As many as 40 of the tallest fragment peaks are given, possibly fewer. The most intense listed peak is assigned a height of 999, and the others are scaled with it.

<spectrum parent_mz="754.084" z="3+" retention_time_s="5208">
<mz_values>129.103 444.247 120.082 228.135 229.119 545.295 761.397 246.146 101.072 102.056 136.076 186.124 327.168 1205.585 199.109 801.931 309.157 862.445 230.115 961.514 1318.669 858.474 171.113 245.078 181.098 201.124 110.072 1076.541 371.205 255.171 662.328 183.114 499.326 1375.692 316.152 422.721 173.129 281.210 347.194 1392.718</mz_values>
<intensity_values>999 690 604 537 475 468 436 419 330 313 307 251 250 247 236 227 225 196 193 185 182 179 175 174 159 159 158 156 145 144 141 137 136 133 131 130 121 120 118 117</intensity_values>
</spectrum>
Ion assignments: 101.072 = imm. Q, 102.056 = imm. E, 136.076 = imm. Y, 171.113 = internal LG, 173.129 = internal VT-CO, 181.098 = internal TP-H2O, 183.114 = internal VT-H2O, 186.124 = internal GK, 199.109 = internal TP, 201.124 = internal VT, 228.135 = y2-H2O, 229.119 = y2-NH3, 230.115 = internal TQ, 245.078 = internal DE, 246.146 = y2, 309.157 = internal PTQ-H2O, 316.152 = internal TVD, 327.168 = internal PTQ, 347.194 = y3, 371.205 = b3, 422.721 = b8-H2O^2+, 444.247 = y4, 545.295 = y5, 662.328 = b6, 761.397 = b7, 801.931 = b15^2+, 858.474 = b16^2+, 862.445 = b8, 961.514 = b9, 1076.541 = b10, 1205.585 = b11, 1318.669 = b12, 1375.692 = b13
Candidate sequences:
#1 RVDYAGVTVDELGKVLTPTQV (confident)
PTMs: none | Calculated monoisotopic mass: 2259.2111 Da | Protein: Phosphatidylethanolamine-binding protein 1 (Pebp1, P70296) | Organism: Mus musculus | Measured neutral mass: 2259.230 Da

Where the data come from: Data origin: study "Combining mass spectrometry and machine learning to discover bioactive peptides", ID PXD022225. Sample origin: Mus musculus. The sample: material: brain; strain: C57BL/KS; genotype: Lepr db/+; health: lean control; time: age 15 weeks. Enzyme field: none; sample not digested. Fragmentation = HCD.